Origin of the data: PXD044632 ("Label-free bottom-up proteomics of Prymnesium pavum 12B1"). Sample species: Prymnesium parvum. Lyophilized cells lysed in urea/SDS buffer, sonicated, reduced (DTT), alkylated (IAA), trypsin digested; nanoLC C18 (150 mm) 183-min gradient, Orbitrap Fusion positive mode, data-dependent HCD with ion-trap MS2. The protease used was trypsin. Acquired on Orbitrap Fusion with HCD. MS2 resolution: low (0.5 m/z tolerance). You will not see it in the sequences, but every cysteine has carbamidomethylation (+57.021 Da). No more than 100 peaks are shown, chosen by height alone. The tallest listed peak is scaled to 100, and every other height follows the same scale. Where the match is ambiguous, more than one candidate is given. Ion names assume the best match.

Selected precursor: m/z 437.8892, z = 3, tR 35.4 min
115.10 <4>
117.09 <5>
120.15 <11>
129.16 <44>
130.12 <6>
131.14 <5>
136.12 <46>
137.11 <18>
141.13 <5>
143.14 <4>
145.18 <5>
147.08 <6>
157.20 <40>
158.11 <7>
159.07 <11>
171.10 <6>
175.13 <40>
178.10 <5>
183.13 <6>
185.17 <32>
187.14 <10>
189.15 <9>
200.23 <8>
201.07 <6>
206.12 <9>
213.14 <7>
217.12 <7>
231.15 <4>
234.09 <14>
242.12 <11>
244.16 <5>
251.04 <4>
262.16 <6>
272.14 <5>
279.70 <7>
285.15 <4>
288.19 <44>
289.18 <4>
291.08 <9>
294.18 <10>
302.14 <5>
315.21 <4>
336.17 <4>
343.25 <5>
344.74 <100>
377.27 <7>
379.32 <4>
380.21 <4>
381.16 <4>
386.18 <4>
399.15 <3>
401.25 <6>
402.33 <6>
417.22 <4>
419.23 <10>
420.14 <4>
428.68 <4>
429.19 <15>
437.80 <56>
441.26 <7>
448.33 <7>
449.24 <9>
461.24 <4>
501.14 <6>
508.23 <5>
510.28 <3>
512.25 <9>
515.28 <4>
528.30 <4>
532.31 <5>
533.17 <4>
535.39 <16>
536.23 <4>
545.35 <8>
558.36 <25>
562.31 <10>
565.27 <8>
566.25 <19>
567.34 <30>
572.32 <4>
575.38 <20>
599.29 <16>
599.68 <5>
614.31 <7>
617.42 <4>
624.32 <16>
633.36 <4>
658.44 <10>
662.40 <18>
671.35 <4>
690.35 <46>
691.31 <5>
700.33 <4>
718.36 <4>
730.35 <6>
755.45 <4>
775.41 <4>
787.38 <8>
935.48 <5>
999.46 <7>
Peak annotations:
147.08: y1
294.18: y2
441.26: y3
512.25: y4
599.29: y5
755.45: y7
999.46: y9
185.17: b2
614.31: b6
129.16: y1-H2O
157.20: a2 or b3^2+
120.15: immonium F
Leading candidate: IAKDEGVSAM[Oxidation]FK
Match confidence: 0.90
Other contenders: -
PTMs: oxidation on M10 | Error: -6.3 ppm | Intensity explained: 17% | Cleavages seen: 9 of 11 | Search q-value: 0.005 | Precursor neutral mass: 1310.646 Da | Order not shown by the fragments: I1-A2, D4-E5